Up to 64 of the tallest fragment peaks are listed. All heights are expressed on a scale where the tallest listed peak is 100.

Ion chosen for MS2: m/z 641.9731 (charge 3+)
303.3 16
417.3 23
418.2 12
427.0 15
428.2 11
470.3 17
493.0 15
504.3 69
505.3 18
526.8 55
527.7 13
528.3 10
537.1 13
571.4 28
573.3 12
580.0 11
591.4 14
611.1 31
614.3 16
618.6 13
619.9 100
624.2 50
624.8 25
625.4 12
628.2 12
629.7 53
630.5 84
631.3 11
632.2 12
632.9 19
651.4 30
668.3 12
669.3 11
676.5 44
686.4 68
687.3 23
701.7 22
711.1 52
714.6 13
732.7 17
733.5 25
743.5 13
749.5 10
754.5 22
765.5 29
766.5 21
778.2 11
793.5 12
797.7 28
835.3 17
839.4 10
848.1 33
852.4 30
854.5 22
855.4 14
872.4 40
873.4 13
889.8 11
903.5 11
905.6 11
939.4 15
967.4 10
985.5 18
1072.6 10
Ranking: {"NDTELLGELSSNFSNQR": 0.99}
Mods: none; Theoretical neutral mass: 1922.8970 Da; Mass error: +0.2 ppm; Intensity explained: 56%; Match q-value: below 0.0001; Measured neutral mass: 1922.897 Da; Residues whose order the peaks leave open: E4-L5, Q16-R17
Fragment matches: 303.3 is y2 | 417.3 is y3 | 470.3 is y8(2+) | 504.3 is y4 | 505.3 is y4+i | 526.8 is y9(2+) | 537.1 is b10(2+) | 571.4 is b11-18(2+) | 573.3 is b5 | 591.4 is y10(2+) | 619.9 is y11(2+) | 651.4 is y5 | 676.5 is y12(2+) | 686.4 is b6 | 687.3 is b6+i | 711.1 is b13(2+) | 743.5 is b7 | 754.5 is b14(2+) | 765.5 is y6 | 797.7 is y14(2+) | 848.1 is y15(2+) | 852.4 is y7 | 872.4 is b8 | 873.4 is b8+i | 905.6 is y16(2+) | 939.4 is y8 | 985.5 is b9 | 1072.6 is b10

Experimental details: The study's record names Bathymodiolus thermophilus and Bathymodiolus azoricus. Experimental condition: material: gill tissue. Protease used: trypsin. Fragments were measured at unit resolution, so match them within 0.5 m/z.